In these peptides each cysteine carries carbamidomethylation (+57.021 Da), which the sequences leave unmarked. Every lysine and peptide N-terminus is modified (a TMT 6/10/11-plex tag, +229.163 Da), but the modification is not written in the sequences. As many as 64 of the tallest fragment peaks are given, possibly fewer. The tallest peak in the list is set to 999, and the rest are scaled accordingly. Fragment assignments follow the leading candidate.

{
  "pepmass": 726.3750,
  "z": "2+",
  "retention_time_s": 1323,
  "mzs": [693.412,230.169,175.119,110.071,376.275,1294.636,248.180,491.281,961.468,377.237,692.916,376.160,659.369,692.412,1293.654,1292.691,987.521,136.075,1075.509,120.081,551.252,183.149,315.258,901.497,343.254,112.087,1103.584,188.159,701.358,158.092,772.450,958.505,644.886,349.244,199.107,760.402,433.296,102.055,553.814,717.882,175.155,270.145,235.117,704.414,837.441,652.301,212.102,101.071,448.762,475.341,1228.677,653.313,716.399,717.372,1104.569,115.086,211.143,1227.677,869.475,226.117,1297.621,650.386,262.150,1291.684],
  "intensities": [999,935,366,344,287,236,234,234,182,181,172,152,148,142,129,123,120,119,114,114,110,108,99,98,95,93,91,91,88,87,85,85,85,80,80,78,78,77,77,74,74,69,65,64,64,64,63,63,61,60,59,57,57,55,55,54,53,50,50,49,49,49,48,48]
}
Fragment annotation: 102.06 -> immonium E | 112.09 -> immonium R-NH3 | 120.08 -> immonium F | 158.09 -> y1-NH3 | 175.12 -> y1 | 230.17 -> cleaved tag | 349.24 -> a1 | 376.16 -> y2-NH3 | 377.24 -> b1 | 491.28 -> b2 | 551.25 -> y4 | 659.37 -> b4 | 717.37 -> precursor-H2O²⁺ | 772.45 -> b5 | 901.50 -> b6 | 961.47 -> y8 | 1075.51 -> y9
Candidate peptides:
- FNPALEASW[+31.9898]R: strong, 90%
Mods: dioxidation on W9
Precursor error: -3.7 ppm
Matched intensity: 37%
Bond coverage: 6 of 9
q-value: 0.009
Observed mass: 1450.735 Da
Order not shown by the fragments: P3-A4, A7-W9

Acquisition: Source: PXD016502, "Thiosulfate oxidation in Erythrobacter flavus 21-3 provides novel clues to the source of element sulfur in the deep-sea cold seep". Sample: Qipengyuania flava. Cells lysed in 8 M urea with sonication, reduced, alkylated and digested with trypsin; TMT labelled; high-pH reversed-phase fractionation into 18 fractions; nanoLC-MS/MS on a Q Exactive Plus with an EASY-nLC 1000. Sample conditions: strain: 21-3; genome: CP032228; material: cells; genotype: wild type; medium: 2216E marine broth in artificial seawater. Protease for the digest: trypsin. Peptides were fragmented with HCD and the spectra were recorded on Q Exactive Plus.